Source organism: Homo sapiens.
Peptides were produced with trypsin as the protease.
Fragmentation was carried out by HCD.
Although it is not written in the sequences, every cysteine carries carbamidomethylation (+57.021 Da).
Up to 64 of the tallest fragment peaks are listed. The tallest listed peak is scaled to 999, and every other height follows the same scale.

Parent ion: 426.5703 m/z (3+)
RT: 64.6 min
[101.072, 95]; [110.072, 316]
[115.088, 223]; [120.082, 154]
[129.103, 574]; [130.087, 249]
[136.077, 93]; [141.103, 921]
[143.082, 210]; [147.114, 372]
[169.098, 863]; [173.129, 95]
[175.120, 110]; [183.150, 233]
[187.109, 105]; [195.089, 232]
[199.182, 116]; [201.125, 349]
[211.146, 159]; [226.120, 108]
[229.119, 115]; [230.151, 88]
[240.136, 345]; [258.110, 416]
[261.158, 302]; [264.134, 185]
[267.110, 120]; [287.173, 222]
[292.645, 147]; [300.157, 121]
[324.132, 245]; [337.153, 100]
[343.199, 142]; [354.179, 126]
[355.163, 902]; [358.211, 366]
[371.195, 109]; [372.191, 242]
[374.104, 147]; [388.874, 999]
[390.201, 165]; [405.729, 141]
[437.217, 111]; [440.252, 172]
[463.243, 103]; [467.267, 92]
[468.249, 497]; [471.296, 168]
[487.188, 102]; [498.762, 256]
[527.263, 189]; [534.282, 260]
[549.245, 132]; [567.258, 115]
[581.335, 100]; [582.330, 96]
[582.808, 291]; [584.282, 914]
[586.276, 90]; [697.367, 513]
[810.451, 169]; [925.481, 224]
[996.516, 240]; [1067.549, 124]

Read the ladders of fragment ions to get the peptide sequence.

The precursor m/z of 426.5703 at charge 3+ translates to a neutral mass of 1276.689 Da.

In the y series, reading runs from the C-terminus and begins at water plus a proton (19.018):
y1 147.114: +128.096 = K
y2 261.158: +114.044 = N
y3 390.201: +129.043 = E
y4 527.263: +137.062 = H
y5 584.282: +57.019 = G
y6 697.367: +113.085 = L/I
y7 810.451: +113.084 = L/I
y8 925.481: +115.030 = maybe D
y9 996.516: +71.035 = A
y10 1067.549: +71.033 = A
MH+ minus the last y ion: 210.15 = possibly L/I + P

b ladder, read from the N-terminal end, beginning with a proton (1.007):
b2 211.146: +210.139 = possibly L/I + P
b? 468.249: +257.103 = possibly A + W, or C(+57.02) + P, or E + Q
b? 581.335: +113.086 = L/I

From these steps alone: [gap 210.139]AA[gap 115.030]LLGHENK. Each L may be isoleucine.

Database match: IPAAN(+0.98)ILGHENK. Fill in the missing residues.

210.139: IP, 210.137 by calculation
115.030: N(+0.98), 115.027 by calculation
Whole peptide: calculated 1276.678 Da, measured 1276.689.

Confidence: high, 99%
Annotation:
110.072 → H immonium
129.103 → y1-H2O
130.087 → y1-NH3
147.114 → y1
183.150 → a2
211.146 → b2
240.136 → int. PAA
258.110 → int. AAN(+0.98)
261.158 → y2
264.134 → y4^2
292.645 → y5^2
300.157 → int. AN(+0.98)I
324.132 → int. GHE
355.163 → int. PAAN(+0.98)
371.195 → int. AAN(+0.98)I
372.191 → y3-H2O
388.874 → y11^3
390.201 → y3
405.729 → y7^2
437.217 → int. LGHE
440.252 → a5
463.243 → y8^2
468.249 → b5
498.762 → y9^2
527.263 → y4
534.282 → y10^2
567.258 → y5-NH3
581.335 → b6
582.808 → y11^2
584.282 → y5
697.367 → y6
810.451 → y7
925.481 → y8
996.516 → y9
1067.549 → y10